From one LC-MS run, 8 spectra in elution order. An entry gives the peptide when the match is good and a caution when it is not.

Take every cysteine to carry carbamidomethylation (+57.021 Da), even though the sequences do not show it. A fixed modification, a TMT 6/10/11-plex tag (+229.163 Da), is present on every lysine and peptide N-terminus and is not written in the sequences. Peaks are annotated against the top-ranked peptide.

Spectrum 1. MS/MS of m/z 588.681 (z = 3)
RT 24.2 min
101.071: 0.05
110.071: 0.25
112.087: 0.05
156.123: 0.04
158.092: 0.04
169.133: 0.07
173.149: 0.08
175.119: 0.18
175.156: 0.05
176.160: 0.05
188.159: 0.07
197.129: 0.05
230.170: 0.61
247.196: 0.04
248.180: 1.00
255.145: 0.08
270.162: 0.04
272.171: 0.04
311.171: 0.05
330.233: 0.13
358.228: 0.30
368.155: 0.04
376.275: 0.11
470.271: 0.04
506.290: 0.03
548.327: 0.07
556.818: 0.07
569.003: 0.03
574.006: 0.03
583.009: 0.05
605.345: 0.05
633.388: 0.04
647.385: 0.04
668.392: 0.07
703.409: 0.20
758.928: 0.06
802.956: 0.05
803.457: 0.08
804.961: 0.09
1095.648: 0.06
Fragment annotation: y1 at 175.119 | y2 at 272.171 | y4 at 470.271 | y8 at 1095.648 | y8²⁺ at 548.327 | y9²⁺ at 605.345 | y11²⁺ at 703.409 | b1 at 358.228 | b4 at 668.392 | b8²⁺ at 647.385 | y1-NH3 at 158.092 | y2-NH3 at 255.145 | a1 at 330.233 | int. PVN at 311.171 | imm Q at 101.071 | imm R-NH3 at 112.087 | intact tag at 230.170
Top hit: QPVNPGNKPTPR with an M+1 precursor 99%

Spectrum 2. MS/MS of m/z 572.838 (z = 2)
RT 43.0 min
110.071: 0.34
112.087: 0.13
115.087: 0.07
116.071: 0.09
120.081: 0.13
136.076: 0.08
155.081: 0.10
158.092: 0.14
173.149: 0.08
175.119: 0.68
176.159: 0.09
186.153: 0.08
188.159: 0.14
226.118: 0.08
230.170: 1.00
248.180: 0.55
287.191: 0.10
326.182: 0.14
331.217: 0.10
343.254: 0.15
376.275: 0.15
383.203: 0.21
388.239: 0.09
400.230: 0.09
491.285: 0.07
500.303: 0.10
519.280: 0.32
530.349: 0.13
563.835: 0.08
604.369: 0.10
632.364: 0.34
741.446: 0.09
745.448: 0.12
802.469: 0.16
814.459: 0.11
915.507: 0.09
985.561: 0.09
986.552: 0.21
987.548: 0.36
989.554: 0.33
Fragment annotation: y1 at 175.119 | y4 at 400.230 | y8 at 814.459 | b1 at 331.217 | b2 at 388.239 | b3 at 519.280 | b4 at 632.364 | b5 at 745.448 | b6 at 802.469 | y1-NH3 at 158.092 | y3-NH3 at 326.182 | y4-NH3 at 383.203 | a3 at 491.285 | a4 at 604.369 | precursor-H2O²⁺ at 563.835 | int. GPA at 226.118 | imm R-NH3 at 112.087 | intact tag at 230.170
Top hit: TGMIIGPAR 99%

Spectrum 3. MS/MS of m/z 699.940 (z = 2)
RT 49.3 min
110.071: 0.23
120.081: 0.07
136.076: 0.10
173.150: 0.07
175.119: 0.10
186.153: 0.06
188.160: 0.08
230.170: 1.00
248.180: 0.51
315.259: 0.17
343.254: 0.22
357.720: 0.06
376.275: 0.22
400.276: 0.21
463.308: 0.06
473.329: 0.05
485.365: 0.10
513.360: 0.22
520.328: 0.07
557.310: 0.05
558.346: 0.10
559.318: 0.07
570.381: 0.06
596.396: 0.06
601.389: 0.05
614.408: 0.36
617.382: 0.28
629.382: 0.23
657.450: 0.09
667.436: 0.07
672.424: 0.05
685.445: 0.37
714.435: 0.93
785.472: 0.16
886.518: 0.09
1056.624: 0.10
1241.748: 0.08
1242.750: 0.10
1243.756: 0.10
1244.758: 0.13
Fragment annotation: y1 at 376.275 | y2 at 463.308 | y3 at 520.328 | y4 at 617.382 | y5 at 714.435 | y5²⁺ at 357.720 | y6 at 785.472 | y7 at 886.518 | y9 at 1056.624 | b1 at 343.254 | b2 at 400.276 | b3 at 513.360 | b4 at 614.408 | b5 at 685.445 | b4-H2O at 596.396 | b5-H2O at 667.436 | a1 at 315.259 | a3 at 485.365 | a5 at 657.450 | intact tag at 230.170
Top hit: LGLTAPPGSK 99%

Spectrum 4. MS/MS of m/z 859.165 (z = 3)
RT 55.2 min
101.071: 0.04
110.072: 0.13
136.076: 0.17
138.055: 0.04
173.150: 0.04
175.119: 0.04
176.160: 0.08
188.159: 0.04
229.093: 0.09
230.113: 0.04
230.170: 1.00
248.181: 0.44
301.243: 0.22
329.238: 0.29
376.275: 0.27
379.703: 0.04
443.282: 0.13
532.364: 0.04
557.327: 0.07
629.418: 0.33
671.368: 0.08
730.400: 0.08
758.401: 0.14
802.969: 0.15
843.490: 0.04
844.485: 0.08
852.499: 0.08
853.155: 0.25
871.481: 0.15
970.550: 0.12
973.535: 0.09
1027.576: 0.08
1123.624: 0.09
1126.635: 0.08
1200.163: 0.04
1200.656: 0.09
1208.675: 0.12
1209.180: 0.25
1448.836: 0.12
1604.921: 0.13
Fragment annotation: y1 at 376.275 | y3 at 532.364 | y4 at 629.418 | y11 at 1448.836 | y13 at 1604.921 | y13²⁺ at 802.969 | y14²⁺ at 852.499 | y19²⁺ at 1123.624 | b1 at 329.238 | b2 at 443.282 | b3 at 557.327 | b4 at 671.368 | b5 at 758.401 | b6 at 871.481 | b7 at 970.550 | b8 at 1027.576 | b9 at 1126.635 | b16²⁺ at 973.535 | y14-H2O²⁺ at 843.490 | a1 at 301.243 | a5 at 730.400 | precursor-NH3³⁺ at 853.155 | int. NN at 229.093 | int. TQ at 230.113 | imm Q at 101.071 | imm Y at 136.076 | intact tag at 230.170
Top hit: VNNNSLVGVGYTQTLRPGVK with an M+1 precursor 99%

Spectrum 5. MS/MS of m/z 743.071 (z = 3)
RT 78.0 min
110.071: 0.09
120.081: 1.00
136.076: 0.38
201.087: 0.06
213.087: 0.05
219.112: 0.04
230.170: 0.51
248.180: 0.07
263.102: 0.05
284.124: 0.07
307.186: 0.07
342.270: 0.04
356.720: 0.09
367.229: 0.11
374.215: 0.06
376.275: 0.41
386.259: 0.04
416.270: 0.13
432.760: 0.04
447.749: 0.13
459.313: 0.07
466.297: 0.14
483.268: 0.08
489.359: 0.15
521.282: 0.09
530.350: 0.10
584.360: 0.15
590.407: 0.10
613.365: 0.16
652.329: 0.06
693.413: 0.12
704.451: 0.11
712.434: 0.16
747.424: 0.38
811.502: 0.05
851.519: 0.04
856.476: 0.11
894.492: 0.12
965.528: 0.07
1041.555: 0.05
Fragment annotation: y1 at 376.275 | y2 at 489.359 | y3 at 590.407 | y4 at 704.451 | y5 at 851.519 | b1 at 367.229 | b2 at 466.297 | b3 at 613.365 | b3²⁺ at 307.186 | b4 at 712.434 | b4²⁺ at 356.720 | b5 at 811.502 | b7 at 1041.555 | b7²⁺ at 521.282 | b9²⁺ at 652.329 | int. AF at 219.112 | int. DF at 263.102 | imm H at 110.071 | imm F at 120.081 | intact tag at 230.170
Top hit: HVFVVDDFDAFNTIK with an M+2 precursor 99%

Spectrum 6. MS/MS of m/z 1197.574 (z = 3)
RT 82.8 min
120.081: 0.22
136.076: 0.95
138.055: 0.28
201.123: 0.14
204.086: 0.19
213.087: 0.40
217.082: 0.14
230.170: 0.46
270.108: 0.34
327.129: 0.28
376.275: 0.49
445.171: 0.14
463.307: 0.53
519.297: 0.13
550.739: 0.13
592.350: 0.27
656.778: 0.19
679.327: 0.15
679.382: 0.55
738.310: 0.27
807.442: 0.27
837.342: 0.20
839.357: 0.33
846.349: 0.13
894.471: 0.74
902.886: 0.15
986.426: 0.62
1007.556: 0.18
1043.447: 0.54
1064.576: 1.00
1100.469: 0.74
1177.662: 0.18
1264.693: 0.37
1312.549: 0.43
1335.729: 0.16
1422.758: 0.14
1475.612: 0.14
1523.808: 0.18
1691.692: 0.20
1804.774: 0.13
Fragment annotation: y1 at 376.275 | y2 at 463.307 | y3 at 592.350 | y4 at 679.382 | y5 at 807.442 | y6 at 894.471 | y7 at 1007.556 | y8 at 1064.576 | y9 at 1177.662 | y10 at 1264.693 | y11 at 1335.729 | y12 at 1422.758 | y13 at 1523.808 | b3 at 519.297 | b4 at 679.327 | b5 at 839.357 | b6 at 986.426 | b7 at 1043.447 | b8 at 1100.469 | b10 at 1312.549 | b11 at 1475.612 | b13 at 1691.692 | b14 at 1804.774 | int. VT at 201.123 | int. PD at 213.087 | int. SE at 217.082 | int. GPD at 270.108 | int. GGPD at 327.129 | imm F at 120.081 | imm Y at 136.076 | intact tag at 230.170
Top hit: TTSCCFGGPDYSELYVTSASLGLSQSESK with an M+1 precursor 99%

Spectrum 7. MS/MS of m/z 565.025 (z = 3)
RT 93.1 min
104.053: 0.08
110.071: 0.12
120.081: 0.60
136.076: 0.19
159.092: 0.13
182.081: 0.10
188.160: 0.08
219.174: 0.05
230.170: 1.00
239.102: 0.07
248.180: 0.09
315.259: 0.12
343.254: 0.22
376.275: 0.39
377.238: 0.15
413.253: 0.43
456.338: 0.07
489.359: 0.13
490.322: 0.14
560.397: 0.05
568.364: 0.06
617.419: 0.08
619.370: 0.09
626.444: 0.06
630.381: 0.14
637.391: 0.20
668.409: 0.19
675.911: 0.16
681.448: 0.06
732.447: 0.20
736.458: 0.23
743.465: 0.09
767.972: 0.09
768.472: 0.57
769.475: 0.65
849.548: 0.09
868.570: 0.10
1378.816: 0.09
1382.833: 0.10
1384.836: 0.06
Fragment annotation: -
Top hit: none found

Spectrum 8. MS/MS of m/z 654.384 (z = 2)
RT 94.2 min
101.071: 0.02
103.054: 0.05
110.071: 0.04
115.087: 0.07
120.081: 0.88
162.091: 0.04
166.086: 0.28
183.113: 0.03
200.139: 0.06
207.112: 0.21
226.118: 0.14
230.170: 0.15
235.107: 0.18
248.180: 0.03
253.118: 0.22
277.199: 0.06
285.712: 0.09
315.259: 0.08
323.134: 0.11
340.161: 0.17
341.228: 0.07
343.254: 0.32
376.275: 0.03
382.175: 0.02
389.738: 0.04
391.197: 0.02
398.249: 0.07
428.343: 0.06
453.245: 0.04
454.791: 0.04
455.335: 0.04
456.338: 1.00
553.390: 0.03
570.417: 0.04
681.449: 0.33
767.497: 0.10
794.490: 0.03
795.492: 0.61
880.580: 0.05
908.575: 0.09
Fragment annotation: y1 at 166.086 | y2 at 253.118 | b1 at 343.254 | b2 at 456.338 | b3 at 553.390 | b4 at 681.449 | b5 at 795.492 | b6 at 908.575 | y2-H2O at 235.107 | y3-H2O at 382.175 | a1 at 315.259 | a2 at 428.343 | a5 at 767.497 | a6 at 880.580 | int. PQ at 226.118 | int. PQN at 340.161 | int. LPQN at 453.245 | imm Q at 101.071 | imm F at 120.081 | intact tag at 230.170
Top hit: LLPQNIFSF 99%

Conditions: The analysed material came from Oreochromis niloticus niloticus. Nile tilapia were infected with a virulent Streptococcus agalactiae strain (HN016) or its attenuated passage-derived strain (YM001), alongside uninfected controls, to study how the pathogen causes acute meningitis. Host tissues were analysed by TMT-labelled quantitative proteomics with high-pH peptide fractionation. Sample conditions: fraction: 10. For digestion, trypsin was used. Note that the data were acquired on Q Exactive with HCD fragmentation.